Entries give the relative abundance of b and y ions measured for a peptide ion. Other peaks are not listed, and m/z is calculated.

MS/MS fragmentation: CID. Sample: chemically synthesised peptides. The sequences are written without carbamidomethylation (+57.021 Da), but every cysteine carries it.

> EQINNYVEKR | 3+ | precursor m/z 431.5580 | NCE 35
461.741 / 1000 <y7^2+>; 518.283 / 571 <y8^2+>; 404.719 / 149 <y6^2+>;
347.698 / 67 <y5^2+>; 266.166 / 13 <y4^2+>; 582.312 / 12 <y9^2+>;
303.214 / 10 <y2>; 258.108 / 6 <b2>; 216.632 / 4 <y3^2+>;
531.325 / 3 <y4>; 175.119 / 3 <y1>; 152.111 / 2 <y2^2+>;
599.278 / 2 <b5>; 371.193 / 1 <b3>; 559.777 / 1 <b9^2+>;
694.388 / 1 <y5>; 990.453 / 1 <b8>; 808.431 / 1 <y6>;
762.342 / 1 <b6>; 485.235 / 1 <b4>; 922.474 / 1 <y7>;
861.410 / 1 <b7>

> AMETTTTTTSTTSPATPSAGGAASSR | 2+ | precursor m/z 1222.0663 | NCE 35
860.422 / 1000 <y10>; 1129.560 / 863 <y13>; 961.470 / 218 <y11>;
1505.719 / 194 <y17>; 1317.639 / 183 <y15>; 1583.710 / 178 <b16>;
1418.687 / 151 <y16>; 1606.767 / 119 <y18>; 1314.573 / 86 <b13>;
1707.814 / 77 <y19>; 1186.548 / 71 <y25^2+>; 605.300 / 68 <y7>;
1482.663 / 62 <b15>; 1032.507 / 56 <y12>; 1808.862 / 41 <y20>;
676.337 / 36 <y8>; 1216.592 / 35 <y14>; 1056.506 / 35 <y23^2+>;
1126.493 / 34 <b11>; 1838.832 / 26 <b19>; 659.323 / 25 <y15^2+>;
1909.910 / 23 <y21>; 938.414 / 22 <b9>; 1025.446 / 21 <b10>;
763.369 / 20 <y9>; 955.458 / 19 <y21^2+>; 1121.027 / 18 <y24^2+>;
1005.982 / 18 <y22^2+>; 736.318 / 16 <b7>; 420.220 / 15 <y4>;
548.279 / 13 <y6>; 904.935 / 10 <y20^2+>; 1767.795 / 10 <b18>;
635.271 / 10 <b6>; 837.366 / 9 <b8>; 491.257 / 8 <y5>;
349.183 / 8 <y3>; 534.223 / 7 <b5>; 1227.541 / 7 <b12>;
854.411 / 7 <y19^2+>; 753.363 / 5 <y17^2+>; 1411.626 / 5 <b14>;
433.175 / 5 <b4>; 709.847 / 2 <y16^2+>; 1895.854 / 2 <b20>;
1680.763 / 2 <b17>; 565.283 / 1 <y13^2+>

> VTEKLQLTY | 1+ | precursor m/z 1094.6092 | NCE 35
812.488 / 1000 <b7>; 913.535 / 939 <b8>; 699.404 / 312 <b6>;
571.345 / 282 <b5>; 765.451 / 111 <y6>; 894.493 / 73 <y7>;
458.261 / 64 <b4>; 637.356 / 24 <y5>; 524.271 / 17 <y4>;
995.541 / 9 <y8>; 396.213 / 6 <y3>; 330.166 / 5 <b3>

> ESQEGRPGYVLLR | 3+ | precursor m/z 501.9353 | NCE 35
515.811 / 1000 <y9^2+>; 580.333 / 265 <y10^2+>; 409.250 / 224 <y7^2+>;
401.287 / 121 <y3>; 487.301 / 90 <y8^2+>; 817.493 / 81 <y7>;
644.362 / 69 <y11^2+>; 288.203 / 40 <y2>; 250.681 / 30 <y4^2+>;
663.419 / 19 <y5>; 474.183 / 15 <b4>; 175.119 / 13 <y1>;
332.213 / 12 <y5^2+>; 344.156 / 9 <b6^2+>; 687.878 / 9 <y12^2+>;
720.440 / 8 <y6>; 531.205 / 7 <b5>; 217.082 / 7 <b2>;
201.147 / 7 <y3^2+>; 345.140 / 4 <b3>; 552.259 / 3 <b10^2+>;
421.194 / 3 <b8^2+>; 608.801 / 3 <b11^2+>; 392.683 / 2 <b7^2+>;
665.344 / 2 <b12^2+>; 500.355 / 1 <y4>

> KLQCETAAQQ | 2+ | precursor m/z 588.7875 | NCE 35
1030.499 / 1000 <b9>; 902.440 / 708 <b8>; 659.318 / 546 <b5>;
518.257 / 405 <y5>; 831.403 / 393 <b7>; 515.753 / 281 <b9^2+>;
760.366 / 232 <b6>; 807.330 / 159 <y7>; 275.135 / 144 <y2>;
370.245 / 119 <b3>; 417.209 / 116 <y4>; 346.172 / 115 <y3>;
935.389 / 109 <y8>; 451.724 / 99 <b8^2+>; 530.276 / 76 <b4>;
647.299 / 54 <y6>; 242.186 / 40 <b2>; 416.205 / 27 <b7^2+>;
1048.473 / 16 <y9>; 330.163 / 6 <b5^2+>; 380.687 / 6 <b6^2+>

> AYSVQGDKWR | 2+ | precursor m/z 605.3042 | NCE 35
488.254 / 1000 <y8^2+>; 661.342 / 708 <y5>; 789.400 / 688 <y6>;
489.293 / 600 <y3>; 975.501 / 433 <y8>; 569.786 / 231 <y9^2+>;
444.738 / 220 <y7^2+>; 888.469 / 202 <y7>; 361.198 / 160 <y2>;
721.315 / 153 <b7>; 322.140 / 131 <b3>; 395.204 / 104 <y6^2+>;
235.108 / 94 <b2>; 1035.489 / 87 <b9>; 549.267 / 65 <b5>;
421.208 / 46 <b4>; 849.410 / 38 <b8>; 425.209 / 24 <b8^2+>;
518.248 / 13 <b9^2+>; 175.119 / 8 <y1>; 331.174 / 3 <y5^2+>

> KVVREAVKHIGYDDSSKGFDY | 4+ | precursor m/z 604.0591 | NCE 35
595.648 / 1000 <b16^3+>; 499.284 / 656 <b13^3+>; 537.626 / 612 <b14^3+>;
729.355 / 383 <y19^3+>; 706.376 / 366 <b19^3+>; 716.325 / 354 <y6>;
566.637 / 336 <b15^3+>; 803.357 / 333 <y7>; 455.795 / 313 <b8^2+>;
762.378 / 309 <y20^3+>; 918.384 / 294 <y8>; 805.936 / 246 <b14^2+>;
690.909 / 235 <b12^2+>; 460.942 / 233 <b12^3+>; 748.423 / 206 <b13^2+>;
182.081 / 179 <y1>; 683.420 / 172 <b6>; 683.794 / 172 <y12^2+>;
580.867 / 159 <b10^2+>; 1033.411 / 155 <y9>; 297.108 / 154 <y2>;
892.968 / 126 <b16^2+>; 638.346 / 115 <b17^3+>; 629.293 / 111 <y5>;
752.323 / 109 <y13^2+>; 517.209 / 100 <y9^2+>; 524.325 / 92 <b9^2+>;
782.488 / 87 <b7>; 391.748 / 82 <b7^2+>; 910.583 / 71 <b8>;
1253.496 / 71 <y11>; 544.583 / 71 <y14^3+>; 406.587 / 64 <b11^3+>;
387.580 / 63 <b10^3+>; 627.251 / 62 <y11^2+>; 696.332 / 55 <y18^3+>;
816.370 / 52 <y14^2+>; 501.198 / 50 <y4>; 849.452 / 47 <b15^2+>;
402.182 / 46 <y7^2+>; 901.423 / 40 <y16^2+>; 483.340 / 34 <b4>;
1196.474 / 29 <y10>; 609.378 / 29 <b11^2+>; 612.383 / 28 <b5>;
501.884 / 26 <y13^3+>; 342.214 / 22 <b6^2+>; 444.177 / 22 <y3>;
349.886 / 18 <b9^3+>; 204.799 / 17 <b5^3+>; 459.696 / 16 <y8^2+>;
228.171 / 13 <b2>; 228.478 / 13 <b6^3+>; 865.905 / 12 <y15^2+>;
358.666 / 12 <y6^2+>; 242.174 / 11 <b4^2+>; 315.150 / 11 <y5^2+>;
1160.726 / 11 <b10>; 644.299 / 10 <y17^3+>; 327.239 / 8 <b3>;
1047.642 / 5 <b9>; 304.199 / 3 <b8^3+>; 1366.580 / 3 <y12>;
1143.063 / 3 <y20^2+>